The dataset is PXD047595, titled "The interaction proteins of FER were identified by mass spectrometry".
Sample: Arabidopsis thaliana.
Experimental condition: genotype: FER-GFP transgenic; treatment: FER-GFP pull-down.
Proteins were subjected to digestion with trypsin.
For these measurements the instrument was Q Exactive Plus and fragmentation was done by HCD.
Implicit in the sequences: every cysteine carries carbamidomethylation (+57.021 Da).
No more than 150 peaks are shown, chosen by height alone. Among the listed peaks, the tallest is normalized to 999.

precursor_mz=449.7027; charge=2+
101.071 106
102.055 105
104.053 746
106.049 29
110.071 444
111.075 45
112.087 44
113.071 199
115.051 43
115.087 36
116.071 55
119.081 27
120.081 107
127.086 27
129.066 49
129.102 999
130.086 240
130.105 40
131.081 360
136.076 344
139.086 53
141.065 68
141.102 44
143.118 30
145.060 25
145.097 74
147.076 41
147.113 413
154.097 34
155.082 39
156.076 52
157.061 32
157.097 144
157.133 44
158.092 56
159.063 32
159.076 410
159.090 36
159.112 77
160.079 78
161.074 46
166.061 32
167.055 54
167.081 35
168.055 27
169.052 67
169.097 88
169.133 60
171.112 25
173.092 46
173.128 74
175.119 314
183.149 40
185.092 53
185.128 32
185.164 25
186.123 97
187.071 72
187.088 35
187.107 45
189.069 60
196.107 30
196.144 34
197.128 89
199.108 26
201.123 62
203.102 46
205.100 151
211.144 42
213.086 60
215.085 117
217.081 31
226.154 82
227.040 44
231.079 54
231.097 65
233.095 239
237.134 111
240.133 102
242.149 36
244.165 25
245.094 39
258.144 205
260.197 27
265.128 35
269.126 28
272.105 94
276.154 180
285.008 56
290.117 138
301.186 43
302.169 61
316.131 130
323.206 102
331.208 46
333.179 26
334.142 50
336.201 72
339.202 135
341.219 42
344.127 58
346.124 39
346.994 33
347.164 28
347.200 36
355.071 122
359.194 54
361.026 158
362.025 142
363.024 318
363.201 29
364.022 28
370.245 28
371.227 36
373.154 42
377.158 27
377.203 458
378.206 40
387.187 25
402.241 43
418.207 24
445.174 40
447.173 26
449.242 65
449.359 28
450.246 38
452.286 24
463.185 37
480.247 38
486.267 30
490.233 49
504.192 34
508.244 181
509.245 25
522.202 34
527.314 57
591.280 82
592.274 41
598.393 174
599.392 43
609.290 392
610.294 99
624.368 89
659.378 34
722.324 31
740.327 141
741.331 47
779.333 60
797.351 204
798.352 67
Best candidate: TGMTMTEK
Chance of being right: 0.99
Other candidates: nothing close
Mods: none
Elemental formula: C35H63N9O14S2
Mass error: -3.0 ppm
Bond coverage: 7 of 7
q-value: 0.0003
Measured neutral mass: 897.391 Da
Annotated peaks: 147.113: y1 +K, 276.154: y2 +E, 377.203: y3 +T, 508.244: y4 +M, 609.290: y5 +T, 740.327: y6 +M, 797.351: y7 +G, 159.076: b2 +TG, 290.117: b3 +M, 522.202: b5 +TM, 129.102: y1-H2O, 130.086: y1-NH3, 258.144: y2-H2O, 359.194: y3-H2O, 490.233: y4-H2O, 591.280: y5-H2O, 722.324: y6-H2O, 141.065: b2-H2O, 272.105: b3-H2O, 373.154: b4-H2O, 504.192: b5-H2O, 131.081: a2, 316.131: internal-TMT-H2O, 334.142: internal-TMT, 463.185: internal-TMTE, 102.055: immonium E, 104.053: immonium M, 130.105: y1-H2O isotope, 160.079: b2 isotope, 378.206: y3 isotope, 509.245: y4 isotope, 610.294: y5 isotope, 741.331: y6 isotope, 798.352: y7 isotope